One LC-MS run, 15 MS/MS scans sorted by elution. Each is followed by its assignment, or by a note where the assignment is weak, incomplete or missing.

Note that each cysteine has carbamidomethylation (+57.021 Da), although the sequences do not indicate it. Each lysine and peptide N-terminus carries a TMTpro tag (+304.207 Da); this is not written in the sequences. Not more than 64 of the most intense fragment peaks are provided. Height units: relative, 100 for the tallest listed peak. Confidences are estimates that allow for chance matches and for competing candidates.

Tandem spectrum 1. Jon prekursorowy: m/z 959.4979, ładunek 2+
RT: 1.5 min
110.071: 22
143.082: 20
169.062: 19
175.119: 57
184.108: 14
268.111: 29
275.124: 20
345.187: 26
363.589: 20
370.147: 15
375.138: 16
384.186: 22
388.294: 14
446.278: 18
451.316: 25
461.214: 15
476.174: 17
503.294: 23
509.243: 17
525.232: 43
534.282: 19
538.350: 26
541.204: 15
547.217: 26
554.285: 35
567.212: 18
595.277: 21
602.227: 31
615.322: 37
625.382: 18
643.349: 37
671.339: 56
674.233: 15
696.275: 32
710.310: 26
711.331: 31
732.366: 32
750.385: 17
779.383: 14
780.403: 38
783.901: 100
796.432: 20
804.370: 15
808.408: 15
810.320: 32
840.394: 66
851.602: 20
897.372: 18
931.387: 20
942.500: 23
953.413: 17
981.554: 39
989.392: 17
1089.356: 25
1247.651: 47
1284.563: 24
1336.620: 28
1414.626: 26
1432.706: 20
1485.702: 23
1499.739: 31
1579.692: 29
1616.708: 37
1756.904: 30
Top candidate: NN[Deamidated]HHEENISSK
Certainty: leaning, 75%
Next best: N[Deamidated]NHHEENISSK, doubtful, 25%
The peaks do not settle the modification site.
Ions assigned, assuming the first: y1 451.32 | y2 538.35 | y3 625.38 | y6 981.55 | y8 1247.65 | y10 1499.74 | b2 534.28 | b3 671.34 | b4 808.41 | y8-H2O²⁺ 615.32 | b6-NH3²⁺ 525.23 | a3 643.35 | a4 780.40 | immonium H 110.07

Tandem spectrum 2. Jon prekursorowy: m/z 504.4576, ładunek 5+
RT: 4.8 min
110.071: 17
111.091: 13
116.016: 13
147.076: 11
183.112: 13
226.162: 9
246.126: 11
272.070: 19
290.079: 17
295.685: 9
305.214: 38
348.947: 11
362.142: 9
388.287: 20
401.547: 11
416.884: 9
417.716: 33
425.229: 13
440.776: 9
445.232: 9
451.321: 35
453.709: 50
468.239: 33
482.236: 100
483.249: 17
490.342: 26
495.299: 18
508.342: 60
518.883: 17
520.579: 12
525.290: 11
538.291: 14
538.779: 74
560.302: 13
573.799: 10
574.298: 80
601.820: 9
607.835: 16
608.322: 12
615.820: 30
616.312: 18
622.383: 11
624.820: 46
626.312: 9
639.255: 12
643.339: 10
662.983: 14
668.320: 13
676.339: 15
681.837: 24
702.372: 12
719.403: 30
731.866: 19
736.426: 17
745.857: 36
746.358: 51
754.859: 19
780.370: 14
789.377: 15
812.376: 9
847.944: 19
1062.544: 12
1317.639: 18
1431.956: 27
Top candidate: EREDEIATMECINNGK isolated at M+1
Certainty: confident, 99%
Next best: none close
Chemical formula: C91[13C]14H175N25[15N]4O37S2
Stretches of unproven order: E1-R2, M9-E10, C11-I12
Ions assigned: y1 451.32 | y1²⁺ 226.16 | y2 508.34 | y3 622.38 | y4 736.43 | b2²⁺ 295.69 | b3 719.40 | b4²⁺ 417.72 | b5²⁺ 482.24 | b6²⁺ 538.78 | b7²⁺ 574.30 | b8²⁺ 624.82 | b10²⁺ 754.86 | y8-H2O²⁺ 626.31 | b3-NH3 702.37 | b8-H2O²⁺ 615.82 | b8-NH3²⁺ 616.31 | b9-NH3²⁺ 681.84 | b10-H2O²⁺ 745.86 | b10-NH3²⁺ 746.36 | int EC-H2O 272.07 | int EC 290.08 | tag ion 305.21

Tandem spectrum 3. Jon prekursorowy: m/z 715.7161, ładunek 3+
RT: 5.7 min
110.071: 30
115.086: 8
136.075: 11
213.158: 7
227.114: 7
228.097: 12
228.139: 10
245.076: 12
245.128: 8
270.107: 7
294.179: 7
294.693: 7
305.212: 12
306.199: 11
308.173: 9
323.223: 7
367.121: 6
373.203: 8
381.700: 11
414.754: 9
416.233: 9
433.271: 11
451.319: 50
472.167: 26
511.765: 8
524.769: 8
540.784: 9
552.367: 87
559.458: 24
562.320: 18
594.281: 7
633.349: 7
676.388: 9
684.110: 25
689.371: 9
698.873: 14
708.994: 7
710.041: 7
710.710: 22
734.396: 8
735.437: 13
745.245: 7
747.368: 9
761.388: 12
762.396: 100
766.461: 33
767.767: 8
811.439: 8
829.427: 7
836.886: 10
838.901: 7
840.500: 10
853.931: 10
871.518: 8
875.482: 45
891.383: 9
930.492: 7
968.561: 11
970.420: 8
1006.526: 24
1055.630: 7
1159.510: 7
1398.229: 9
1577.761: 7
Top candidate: QEAELMSREDVTK isolated at M+1
Certainty: fairly confident, 90%
Next best: none close
Chemical formula: C78[13C]14H156N20[15N]4O31S
Stretches of unproven order: S7-E9
Ions assigned: y1 451.32 | y2 552.37 | y4 766.46 | b1 433.27 | b2 562.32 | b3 633.35 | b4 762.40 | b5 875.48 | b6 1006.53 | b10²⁺ 747.37 | b12-NH3²⁺ 838.90 | a4 734.40 | int ED 245.08 | tag ion 305.21

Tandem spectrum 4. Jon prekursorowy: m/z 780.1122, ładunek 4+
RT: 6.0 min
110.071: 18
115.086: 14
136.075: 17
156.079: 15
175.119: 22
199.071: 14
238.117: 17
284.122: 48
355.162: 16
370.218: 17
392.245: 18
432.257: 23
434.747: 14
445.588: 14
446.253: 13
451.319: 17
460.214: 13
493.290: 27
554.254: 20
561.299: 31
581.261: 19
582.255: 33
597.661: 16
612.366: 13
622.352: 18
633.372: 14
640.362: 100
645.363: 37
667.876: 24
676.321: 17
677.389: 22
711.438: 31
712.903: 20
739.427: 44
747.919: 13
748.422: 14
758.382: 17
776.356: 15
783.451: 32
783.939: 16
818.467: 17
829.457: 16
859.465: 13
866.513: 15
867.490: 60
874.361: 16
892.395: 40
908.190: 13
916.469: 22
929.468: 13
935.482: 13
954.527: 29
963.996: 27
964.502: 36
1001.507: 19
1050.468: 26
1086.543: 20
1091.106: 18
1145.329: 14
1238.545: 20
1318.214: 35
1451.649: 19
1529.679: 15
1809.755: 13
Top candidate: STFVQSPADACTPPDTSSASEDEGSLR isolated at M+1
Certainty: confident, 99%
Next best: none close
Chemical formula: C122[13C]7H203N33[15N]2O52S
Stretches of unproven order: P7-D15, T16-S17, S18-A19, S20-E21, G24-L26
Ions assigned: y1 175.12 | y4 432.26 | y5 561.30 | y6 676.32 | y8 892.40 | y10 1050.47 | y12 1238.55 | b1 392.25 | b2 493.29 | b3 640.36 | b4 739.43 | b5 867.49 | b6 954.53 | y15-H2O 1529.68 | b3-H2O 622.35 | a3 612.37 | a4 711.44 | int PAD 284.12 | int PADA 355.16

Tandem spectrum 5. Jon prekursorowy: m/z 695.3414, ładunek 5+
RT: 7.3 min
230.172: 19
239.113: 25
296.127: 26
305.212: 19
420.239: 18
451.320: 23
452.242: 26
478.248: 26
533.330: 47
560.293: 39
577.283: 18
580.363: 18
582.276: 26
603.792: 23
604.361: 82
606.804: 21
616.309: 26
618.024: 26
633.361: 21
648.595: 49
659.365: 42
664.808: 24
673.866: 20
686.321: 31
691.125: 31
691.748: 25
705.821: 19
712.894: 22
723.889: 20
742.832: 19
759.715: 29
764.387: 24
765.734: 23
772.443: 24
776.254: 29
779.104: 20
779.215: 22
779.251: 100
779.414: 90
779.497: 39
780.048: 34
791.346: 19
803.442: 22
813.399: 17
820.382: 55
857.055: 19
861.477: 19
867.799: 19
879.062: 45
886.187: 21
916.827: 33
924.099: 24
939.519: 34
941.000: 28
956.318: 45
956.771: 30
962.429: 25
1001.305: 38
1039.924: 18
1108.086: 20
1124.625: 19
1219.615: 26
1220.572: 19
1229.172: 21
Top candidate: DLAPPSEPSESFQEHTVDGENQIVFTHR isolated at M+2
Certainty: fairly confident, 90%
Next best: none close
Chemical formula: C145[13C]7H229N39[15N]2O52
Stretches of unproven order: P5-S11, F12-Q22, F25-R28
Ions assigned: y4 560.29 | y5 659.37 | y6 772.44 | y17³⁺ 686.32 | y24³⁺ 924.10 | b1 420.24 | b2 533.33 | b3 604.36 | b20-NH3²⁺ 1220.57 | tag ion 305.21

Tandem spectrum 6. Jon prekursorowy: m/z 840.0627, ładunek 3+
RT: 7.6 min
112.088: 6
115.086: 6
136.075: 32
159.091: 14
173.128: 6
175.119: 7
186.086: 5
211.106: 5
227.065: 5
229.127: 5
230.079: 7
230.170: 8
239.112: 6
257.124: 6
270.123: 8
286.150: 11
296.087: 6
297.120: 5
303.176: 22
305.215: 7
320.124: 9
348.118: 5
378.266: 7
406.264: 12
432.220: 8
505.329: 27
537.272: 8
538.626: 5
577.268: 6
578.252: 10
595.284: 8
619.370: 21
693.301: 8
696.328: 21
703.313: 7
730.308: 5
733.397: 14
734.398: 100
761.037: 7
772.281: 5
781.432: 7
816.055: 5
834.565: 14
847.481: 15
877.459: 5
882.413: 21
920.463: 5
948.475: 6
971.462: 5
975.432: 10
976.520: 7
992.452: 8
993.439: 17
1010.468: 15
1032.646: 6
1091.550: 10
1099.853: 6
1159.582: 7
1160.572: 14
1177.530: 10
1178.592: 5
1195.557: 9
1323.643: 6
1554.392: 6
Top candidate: TVNDLEDS[Dehydrated]YGQQWTYEQR
Certainty: leaning, 65%
Next best: TVNDLED[Dehydrated]SYGQQWTYEQR, doubtful, 15%
The peaks do not settle the modification site.
Ions assigned, assuming the first: y1 175.12 | y2 303.18 | y3 432.22 | y4 595.28 | y5 696.33 | y6 882.41 | y7 1010.47 | y9 1195.56 | b1 406.26 | b2 505.33 | b3 619.37 | b4 734.40 | b5 847.48 | b6 976.52 | b7 1091.55 | b8 1160.57 | b9 1323.64 | y2-NH3 286.15 | y4-H2O 577.27 | y4-NH3 578.25 | y7-H2O 992.45 | y7-NH3 993.44 | y9-H2O 1177.53 | a1 378.27 | int GQ 186.09 | int QQ-CO 229.13 | int QQ 257.12 | int DS[Dehydrated]Y 348.12 | immonium R-NH3 112.09 | immonium Y 136.08 | immonium W 159.09 | tag ion 305.22

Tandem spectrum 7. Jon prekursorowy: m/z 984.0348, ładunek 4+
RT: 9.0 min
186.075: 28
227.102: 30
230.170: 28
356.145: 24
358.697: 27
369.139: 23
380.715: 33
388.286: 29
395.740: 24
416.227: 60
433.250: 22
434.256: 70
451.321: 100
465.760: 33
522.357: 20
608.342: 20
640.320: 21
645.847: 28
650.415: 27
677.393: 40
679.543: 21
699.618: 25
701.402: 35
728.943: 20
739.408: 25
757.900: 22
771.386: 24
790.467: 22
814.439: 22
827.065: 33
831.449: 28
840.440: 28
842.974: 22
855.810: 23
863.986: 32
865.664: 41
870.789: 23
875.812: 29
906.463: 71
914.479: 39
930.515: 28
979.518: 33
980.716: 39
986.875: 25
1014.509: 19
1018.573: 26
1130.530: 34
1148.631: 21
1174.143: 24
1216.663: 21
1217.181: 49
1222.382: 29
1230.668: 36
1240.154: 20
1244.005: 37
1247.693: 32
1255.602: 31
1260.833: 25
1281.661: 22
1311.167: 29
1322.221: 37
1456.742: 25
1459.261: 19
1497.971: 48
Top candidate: EPTQAVVEEQVLDKEEPLPEEQ[Deamidated]RQAK
Certainty: leaning, 65%
Next best: EPTQAVVEEQVLDKEEPLPEEQRQ[Deamidated]AK, doubtful, 20%
Ions assigned, assuming the first: y1 451.32 | y2 522.36 | y3 650.42 | y8²⁺ 645.85 | b1 434.26 | b5 831.45 | b6 930.52 | b18²⁺ 1322.22

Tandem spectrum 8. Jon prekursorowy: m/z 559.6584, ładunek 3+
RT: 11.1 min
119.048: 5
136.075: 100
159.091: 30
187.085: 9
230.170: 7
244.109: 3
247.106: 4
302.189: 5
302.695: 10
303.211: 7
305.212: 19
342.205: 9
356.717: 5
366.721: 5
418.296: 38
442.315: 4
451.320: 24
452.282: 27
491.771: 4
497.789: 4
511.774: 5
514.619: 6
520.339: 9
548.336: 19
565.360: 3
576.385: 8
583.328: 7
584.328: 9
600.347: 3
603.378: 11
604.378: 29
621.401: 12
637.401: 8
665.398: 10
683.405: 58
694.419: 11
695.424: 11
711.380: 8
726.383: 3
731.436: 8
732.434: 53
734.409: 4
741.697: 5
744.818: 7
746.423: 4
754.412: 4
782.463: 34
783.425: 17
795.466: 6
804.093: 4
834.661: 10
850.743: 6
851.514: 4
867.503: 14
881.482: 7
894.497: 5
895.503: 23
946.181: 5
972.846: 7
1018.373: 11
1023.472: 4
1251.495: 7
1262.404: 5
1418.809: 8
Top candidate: IWQYVYS[Dehydrated]K
Certainty: fairly confident, 90%
Next best: none close
Chemical formula: C70[13C]14H123N13[15N]4O18
Stretches of unproven order: none
Ions assigned: y1 451.32 | y2 520.34 | y3 683.41 | y3²⁺ 342.21 | y4 782.46 | b1 418.30 | b2 604.38 | b3 732.43 | b4 895.50 | y3-H2O 665.40 | a2 576.39 | a4 867.50 | immonium Y 136.08 | immonium W 159.09 | tag ion 305.21

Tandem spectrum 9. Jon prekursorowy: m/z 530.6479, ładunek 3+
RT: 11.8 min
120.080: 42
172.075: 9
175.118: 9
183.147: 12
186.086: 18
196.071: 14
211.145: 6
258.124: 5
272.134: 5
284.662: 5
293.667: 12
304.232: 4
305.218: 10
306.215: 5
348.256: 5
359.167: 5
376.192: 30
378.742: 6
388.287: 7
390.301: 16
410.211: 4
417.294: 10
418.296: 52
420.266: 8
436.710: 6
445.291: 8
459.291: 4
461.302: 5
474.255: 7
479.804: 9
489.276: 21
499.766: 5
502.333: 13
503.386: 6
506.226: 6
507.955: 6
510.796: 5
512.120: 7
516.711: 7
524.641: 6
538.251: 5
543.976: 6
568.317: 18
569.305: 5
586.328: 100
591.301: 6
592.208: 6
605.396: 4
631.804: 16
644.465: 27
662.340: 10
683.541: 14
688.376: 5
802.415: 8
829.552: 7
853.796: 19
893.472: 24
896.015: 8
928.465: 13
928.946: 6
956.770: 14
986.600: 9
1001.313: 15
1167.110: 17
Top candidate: ILIGSS[Dehydrated]FPLSGGR
Certainty: leaning, 70%
Next best: ILIGS[Dehydrated]SFPLSGGR, doubtful, 15%
The peaks do not settle the modification site.
Ions assigned, assuming the first: y1 175.12 | y4 376.19 | y5 489.28 | y6 586.33 | y6²⁺ 293.67 | y8 802.42 | b1 418.30 | b3 644.47 | y3-NH3 272.13 | y4-NH3 359.17 | y6-H2O 568.32 | y6-NH3 569.31 | y6-H2O²⁺ 284.66 | y9-NH3²⁺ 436.71 | y10-H2O 928.47 | b7-H2O 986.60 | a1 390.30 | a2 503.39 | parent-H2O³⁺ 524.64 | int PL-CO 183.15 | int PL 211.15 | immonium F 120.08

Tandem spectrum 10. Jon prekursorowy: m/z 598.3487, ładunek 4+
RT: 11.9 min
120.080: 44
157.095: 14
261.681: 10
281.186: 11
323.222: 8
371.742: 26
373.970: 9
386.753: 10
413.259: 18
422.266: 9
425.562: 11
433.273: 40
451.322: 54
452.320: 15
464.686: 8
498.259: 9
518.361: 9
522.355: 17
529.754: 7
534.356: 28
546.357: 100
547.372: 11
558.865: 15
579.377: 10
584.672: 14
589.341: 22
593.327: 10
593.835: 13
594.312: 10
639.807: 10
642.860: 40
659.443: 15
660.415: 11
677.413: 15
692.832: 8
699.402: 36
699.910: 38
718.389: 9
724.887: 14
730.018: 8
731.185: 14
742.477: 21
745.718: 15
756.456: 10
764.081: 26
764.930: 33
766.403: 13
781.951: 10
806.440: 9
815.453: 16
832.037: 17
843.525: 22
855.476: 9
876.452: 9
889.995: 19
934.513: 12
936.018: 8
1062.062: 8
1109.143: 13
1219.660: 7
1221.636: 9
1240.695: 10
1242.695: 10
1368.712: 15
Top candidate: GAILTTMLVSRN[Deamidated]FSAAK isolated at M+1
Certainty: tentative, 45%
Next best: none close
Ions assigned: y1 451.32 | y2 522.36 | y2²⁺ 261.68 | y8²⁺ 593.33 | y9²⁺ 642.86 | y10²⁺ 699.40 | y11²⁺ 764.93 | y12²⁺ 815.45 | b2 433.27 | b3 546.36 | b4 659.44 | b12²⁺ 781.95 | b13²⁺ 855.48 | b15²⁺ 934.51 | y12-H2O²⁺ 806.44 | b5-H2O 742.48 | b6-H2O 843.53 | b14-H2O²⁺ 890.00 | a3 518.36 | parent-NH3⁴⁺ 593.84 | immonium F 120.08

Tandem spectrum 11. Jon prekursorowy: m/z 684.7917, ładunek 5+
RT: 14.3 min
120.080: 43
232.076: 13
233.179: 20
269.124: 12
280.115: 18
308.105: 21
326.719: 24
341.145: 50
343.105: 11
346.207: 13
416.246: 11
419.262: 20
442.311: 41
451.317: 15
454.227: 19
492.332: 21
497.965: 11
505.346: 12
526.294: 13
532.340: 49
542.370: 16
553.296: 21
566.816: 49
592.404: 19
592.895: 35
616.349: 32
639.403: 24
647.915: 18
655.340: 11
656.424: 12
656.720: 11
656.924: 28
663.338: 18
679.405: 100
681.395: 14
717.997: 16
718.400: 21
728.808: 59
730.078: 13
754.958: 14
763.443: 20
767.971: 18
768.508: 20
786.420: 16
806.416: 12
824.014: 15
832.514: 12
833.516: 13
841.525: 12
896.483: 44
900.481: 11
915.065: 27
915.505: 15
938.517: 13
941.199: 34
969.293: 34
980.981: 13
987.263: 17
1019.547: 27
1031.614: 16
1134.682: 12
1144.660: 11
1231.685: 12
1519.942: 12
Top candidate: NLFPENLVQACFQQIQTVTKK isolated at M+1
Certainty: confident, 99%
Next best: none close
Chemical formula: C136[13C]21H255N33[15N]6O42S
Stretches of unproven order: P4-N6, L7-V8, Q9-C11, Q13-I15, V18-T19
Ions assigned: y1 451.32 | y2²⁺ 442.31 | y4²⁺ 542.37 | y5²⁺ 592.90 | y6²⁺ 656.92 | y9²⁺ 841.53 | y10²⁺ 915.07 | y13³⁺ 730.08 | b1 419.26 | b2 532.34 | b3 679.41 | b6 1019.55 | b8 1231.69 | y6-H2O²⁺ 647.92 | y9-H2O²⁺ 832.51 | int PEN 341.15 | int PENL 454.23 | int PENLV 553.30 | immonium F 120.08

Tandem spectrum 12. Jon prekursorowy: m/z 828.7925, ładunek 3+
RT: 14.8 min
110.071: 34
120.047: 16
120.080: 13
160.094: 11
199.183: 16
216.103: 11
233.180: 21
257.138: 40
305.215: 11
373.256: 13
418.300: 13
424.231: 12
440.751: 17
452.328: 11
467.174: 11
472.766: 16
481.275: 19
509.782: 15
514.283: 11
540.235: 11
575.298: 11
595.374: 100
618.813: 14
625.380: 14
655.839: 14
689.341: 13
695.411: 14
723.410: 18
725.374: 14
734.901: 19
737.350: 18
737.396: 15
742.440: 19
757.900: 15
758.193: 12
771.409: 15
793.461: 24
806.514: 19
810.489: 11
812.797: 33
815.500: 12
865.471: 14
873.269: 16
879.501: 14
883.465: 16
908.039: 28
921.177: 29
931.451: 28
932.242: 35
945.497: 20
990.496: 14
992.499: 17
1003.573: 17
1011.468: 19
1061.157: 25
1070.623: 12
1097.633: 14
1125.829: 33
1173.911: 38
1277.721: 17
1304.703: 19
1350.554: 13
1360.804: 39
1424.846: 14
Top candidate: MSLSPDGMLLAAIHFSGK isolated at M+1
Certainty: leaning, 75%
Next best: none close
Ions assigned: y3 595.37 | y4 742.44 | y5 879.50 | y10 1360.80 | b4 723.41 | b7 992.50 | a4 695.41 | immonium H 110.07 | immonium F 120.08 | tag ion 305.22

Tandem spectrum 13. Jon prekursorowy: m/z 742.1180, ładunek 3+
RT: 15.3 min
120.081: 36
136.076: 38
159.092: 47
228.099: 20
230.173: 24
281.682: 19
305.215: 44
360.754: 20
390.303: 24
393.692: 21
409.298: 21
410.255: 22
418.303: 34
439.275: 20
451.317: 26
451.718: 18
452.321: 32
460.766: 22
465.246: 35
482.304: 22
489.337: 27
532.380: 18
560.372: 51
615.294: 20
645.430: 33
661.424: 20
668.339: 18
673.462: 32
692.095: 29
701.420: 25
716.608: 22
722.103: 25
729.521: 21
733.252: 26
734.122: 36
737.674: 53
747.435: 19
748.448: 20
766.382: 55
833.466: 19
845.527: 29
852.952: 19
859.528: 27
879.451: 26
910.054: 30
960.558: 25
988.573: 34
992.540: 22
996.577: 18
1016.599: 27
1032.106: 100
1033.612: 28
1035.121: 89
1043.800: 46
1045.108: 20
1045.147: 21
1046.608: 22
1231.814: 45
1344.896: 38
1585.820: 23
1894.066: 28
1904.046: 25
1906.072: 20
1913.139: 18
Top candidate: unknown

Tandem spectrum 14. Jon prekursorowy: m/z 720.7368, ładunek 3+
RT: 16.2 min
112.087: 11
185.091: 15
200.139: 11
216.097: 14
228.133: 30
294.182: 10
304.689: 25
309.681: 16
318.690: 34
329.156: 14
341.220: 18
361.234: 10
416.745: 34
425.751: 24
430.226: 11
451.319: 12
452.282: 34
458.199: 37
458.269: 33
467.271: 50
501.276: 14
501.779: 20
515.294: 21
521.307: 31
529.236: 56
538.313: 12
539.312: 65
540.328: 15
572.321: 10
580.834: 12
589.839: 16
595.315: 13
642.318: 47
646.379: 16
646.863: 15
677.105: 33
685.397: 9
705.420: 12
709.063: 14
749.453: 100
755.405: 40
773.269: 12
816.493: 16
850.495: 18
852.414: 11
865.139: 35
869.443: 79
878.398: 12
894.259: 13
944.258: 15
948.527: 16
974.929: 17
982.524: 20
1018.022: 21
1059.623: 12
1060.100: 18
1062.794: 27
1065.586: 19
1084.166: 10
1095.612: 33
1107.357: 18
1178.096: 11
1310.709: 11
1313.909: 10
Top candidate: FSPLTTNLINLLAEN[Ammonia-loss]GR
Certainty: leaning, 70%
Next best: none close
Ions assigned: y3 329.16 | y4 458.20 | y5 529.24 | y6 642.32 | y7 755.41 | y8 869.44 | y9 982.52 | y10 1095.61 | y12 1310.71 | b1 452.28 | b2 539.31 | b4 749.45 | b5 850.50 | b7 1065.59 | y8-NH3 852.41 | b2-H2O 521.31 | int SP 185.09 | int NL-CO 200.14 | int TN 216.10 | int NL 228.13 | int NLI 341.22 | int LTTN 430.23 | immonium R-NH3 112.09

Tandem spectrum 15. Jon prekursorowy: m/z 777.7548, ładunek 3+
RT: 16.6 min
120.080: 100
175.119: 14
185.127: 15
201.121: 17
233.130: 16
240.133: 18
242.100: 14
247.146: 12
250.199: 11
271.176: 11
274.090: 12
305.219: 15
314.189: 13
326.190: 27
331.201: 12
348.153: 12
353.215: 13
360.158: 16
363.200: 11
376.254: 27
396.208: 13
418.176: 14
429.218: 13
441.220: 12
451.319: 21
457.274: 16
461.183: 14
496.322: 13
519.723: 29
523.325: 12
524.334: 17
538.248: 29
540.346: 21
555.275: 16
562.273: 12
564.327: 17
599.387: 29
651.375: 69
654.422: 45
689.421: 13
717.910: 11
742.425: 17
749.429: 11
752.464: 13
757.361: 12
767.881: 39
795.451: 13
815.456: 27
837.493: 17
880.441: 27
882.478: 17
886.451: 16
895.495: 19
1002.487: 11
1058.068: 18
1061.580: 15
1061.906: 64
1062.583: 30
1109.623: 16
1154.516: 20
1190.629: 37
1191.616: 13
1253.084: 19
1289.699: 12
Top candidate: AFQPFFVELT[Dehydrated]MPYSVIR
Certainty: tentative, 50%
Next best: AFQPFFVELTMPYS[Dehydrated]VIR, doubtful, 30%
The peaks do not settle the modification site.
Ions assigned, assuming the first: y1 175.12 | y9 1061.58 | y10 1190.63 | y11 1289.70 | b1 376.25 | b2 523.33 | b3 651.38 | b5 895.50 | y2-NH3 271.18 | y4-NH3 457.27 | int PYS 348.15 | immonium F 120.08

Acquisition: The sample material stems from Homo sapiens. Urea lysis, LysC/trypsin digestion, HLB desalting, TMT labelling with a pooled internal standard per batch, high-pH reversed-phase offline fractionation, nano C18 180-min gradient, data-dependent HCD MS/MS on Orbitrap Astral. Proteolysis was carried out with trypsin. How were the spectra acquired? On Orbitrap Astral, using HCD.